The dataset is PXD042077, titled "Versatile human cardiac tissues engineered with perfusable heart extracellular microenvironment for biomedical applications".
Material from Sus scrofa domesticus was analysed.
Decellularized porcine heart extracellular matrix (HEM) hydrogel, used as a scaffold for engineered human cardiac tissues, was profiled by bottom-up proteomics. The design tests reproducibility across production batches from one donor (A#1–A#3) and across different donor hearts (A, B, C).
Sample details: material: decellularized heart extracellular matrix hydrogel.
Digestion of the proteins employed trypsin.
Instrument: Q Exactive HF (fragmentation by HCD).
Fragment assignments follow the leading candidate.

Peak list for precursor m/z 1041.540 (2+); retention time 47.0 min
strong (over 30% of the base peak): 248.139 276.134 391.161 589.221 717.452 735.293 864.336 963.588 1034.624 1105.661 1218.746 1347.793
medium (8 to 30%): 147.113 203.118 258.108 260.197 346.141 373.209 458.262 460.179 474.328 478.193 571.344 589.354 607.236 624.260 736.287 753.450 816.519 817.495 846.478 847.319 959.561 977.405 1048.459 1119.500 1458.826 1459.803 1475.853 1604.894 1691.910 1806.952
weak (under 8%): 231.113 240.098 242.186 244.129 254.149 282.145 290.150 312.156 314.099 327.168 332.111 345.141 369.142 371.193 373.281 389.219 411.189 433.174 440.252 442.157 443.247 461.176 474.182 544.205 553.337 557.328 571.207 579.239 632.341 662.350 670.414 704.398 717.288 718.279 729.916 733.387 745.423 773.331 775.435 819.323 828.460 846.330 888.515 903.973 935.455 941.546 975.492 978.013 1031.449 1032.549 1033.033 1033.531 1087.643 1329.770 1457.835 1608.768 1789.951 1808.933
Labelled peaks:
- y1 +K, 147.11
- y2 +L, 260.20
- y3 +I, 373.28
- y4 +T, 474.33
- y5 +D, 589.35
- y6 +K, 717.45
- y7 +V, 816.52
- y8 +F, 963.59
- y9 +A, 1034.62
- y10 +A, 1105.66
- y10++, 553.34
- y11 +I, 1218.75
- y12 +E, 1347.79
- y13 +Q, 1475.85
- y14 +E, 1604.89
- y15 +S, 1691.91
- y16 +D, 1806.95
- y16++, 903.97
- b2 +[+57.0215]-AF, 276.13
- b3 +D, 391.16
- b4 +S, 478.19
- b5 +E, 607.24
- b6 +Q, 735.29
- b7 +E, 864.34
- b9 +IA, 1048.46
- b10 +A, 1119.50
- b14, 1608.77
- y2-H2O, 242.19
- y5-H2O, 571.34
- y10-H2O, 1087.64
- y12-H2O, 1329.77
- y13-H2O, 1457.84
- y13-NH3, 1458.83
- y13-NH3++, 729.92
- b4-H2O, 460.18
- b5-H2O, 589.22
- b6-H2O, 717.29
- b7-H2O, 846.33
- b7-NH3, 847.32
- a2, 248.14
- a5, 579.24
- precursor-NH3++, 1033.03
- EQ-H2O internal, 240.10
- KD internal, 244.13
- EQ internal, 258.11
- AAF internal, 290.15
- DSE-H2O internal, 314.10
- DSE internal, 332.11
- SEQ internal, 345.14
- QEI internal, 371.19
- AAFV internal, 389.22
- DTIL internal, 443.25
- KDTI internal, 458.26
- SEQE internal, 474.18
- precursor-NH3++ 13C, 1033.53
Likeliest peptide: [+57.0215]-AFDSEQEIAAFVKDTILK (confidence 0.70)
Neutral mass: 2081.065 Da